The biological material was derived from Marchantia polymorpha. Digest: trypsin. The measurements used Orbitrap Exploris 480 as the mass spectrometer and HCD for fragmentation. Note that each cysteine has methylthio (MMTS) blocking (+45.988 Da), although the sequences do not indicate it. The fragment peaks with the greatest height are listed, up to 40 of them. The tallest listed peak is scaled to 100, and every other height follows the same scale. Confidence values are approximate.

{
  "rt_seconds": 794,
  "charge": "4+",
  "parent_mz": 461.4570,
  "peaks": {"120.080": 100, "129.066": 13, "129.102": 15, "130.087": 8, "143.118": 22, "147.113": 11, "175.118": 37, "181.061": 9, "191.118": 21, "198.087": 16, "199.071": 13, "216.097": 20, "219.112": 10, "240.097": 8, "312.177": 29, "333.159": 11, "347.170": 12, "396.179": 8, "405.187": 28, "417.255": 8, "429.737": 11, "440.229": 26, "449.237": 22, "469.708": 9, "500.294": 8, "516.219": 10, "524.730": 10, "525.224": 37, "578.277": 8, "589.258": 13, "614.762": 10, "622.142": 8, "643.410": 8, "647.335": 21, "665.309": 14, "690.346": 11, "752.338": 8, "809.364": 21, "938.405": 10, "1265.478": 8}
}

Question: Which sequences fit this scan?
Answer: FAQSQSQQEGSSEHHR (confidence 99%)

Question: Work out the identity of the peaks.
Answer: [(120.08, "Imm-F"), (175.12, "y1"), (191.12, "a2"), (198.09, "internal QS-H2O"), (216.10, "internal QS"), (219.11, "b2"), (312.18, "y2"), (333.16, "y5 2+"), (347.17, "b3"), (396.18, "y7-H2O 2+"), (405.19, "y7 2+"), (449.24, "y3"), (469.71, "y8 2+"), (524.73, "y9-H2O 2+"), (525.22, "y9-NH3 2+"), (578.28, "y4"), (589.26, "y10-NH3 2+"), (665.31, "y5"), (752.34, "y6"), (809.36, "y7"), (938.41, "y8")]

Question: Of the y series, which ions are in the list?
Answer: y1, y2, y3, y4, y5, y6, y7 and y8.